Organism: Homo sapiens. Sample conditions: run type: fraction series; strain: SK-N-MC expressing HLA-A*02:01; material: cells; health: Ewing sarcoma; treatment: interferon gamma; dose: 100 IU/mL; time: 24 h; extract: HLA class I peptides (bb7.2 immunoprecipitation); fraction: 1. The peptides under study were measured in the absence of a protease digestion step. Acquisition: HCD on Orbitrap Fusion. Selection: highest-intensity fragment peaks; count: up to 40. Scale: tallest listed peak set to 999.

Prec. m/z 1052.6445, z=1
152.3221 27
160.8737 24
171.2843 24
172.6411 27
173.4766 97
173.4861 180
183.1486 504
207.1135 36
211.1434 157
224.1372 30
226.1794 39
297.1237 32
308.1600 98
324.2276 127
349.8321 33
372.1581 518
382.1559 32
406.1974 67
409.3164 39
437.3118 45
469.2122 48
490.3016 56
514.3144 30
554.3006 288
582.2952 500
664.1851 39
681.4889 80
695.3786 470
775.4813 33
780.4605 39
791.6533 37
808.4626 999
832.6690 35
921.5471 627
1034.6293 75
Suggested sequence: [Gln->pyro-Glu]-QLM[Oxidation]PILILI
Estimated probability: 0.99
Also possible: none
Formula: C51H89N9O12S
Precursor mass error: +2.0 ppm
Share of listed intensity explained: 83%
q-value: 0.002
Protein's organism: Homo sapiens
Measured neutral mass: 1051.637 Da
Order not fixed by the main ion series: Q1-M3
Fragment matches:
152.3221 27 ?
160.8737 24 ?
171.2843 24 ?
172.6411 27 ?
173.4766 97 ?
173.4861 180 ?
183.1486 504 PI-28 internal
207.1135 36 ?
211.1434 157 PI internal
224.1372 30 ?
226.1794 39 ?
297.1237 32 ?
308.1600 98 b3-64
324.2276 127 PIL internal
349.8321 33 ?
372.1581 518 b3
382.1559 32 ?
406.1974 67 ?
409.3164 39 ?
437.3118 45 PILI internal
469.2122 48 b4
490.3016 56 ?
514.3144 30 ?
554.3006 288 a5
582.2952 500 b5
664.1851 39 ?
681.4889 80 y6
695.3786 470 b6
775.4813 33 ?
780.4605 39 ?
791.6533 37 ?
808.4626 999 b7
832.6690 35 ?
921.5471 627 b8
1034.6293 75 precursor-18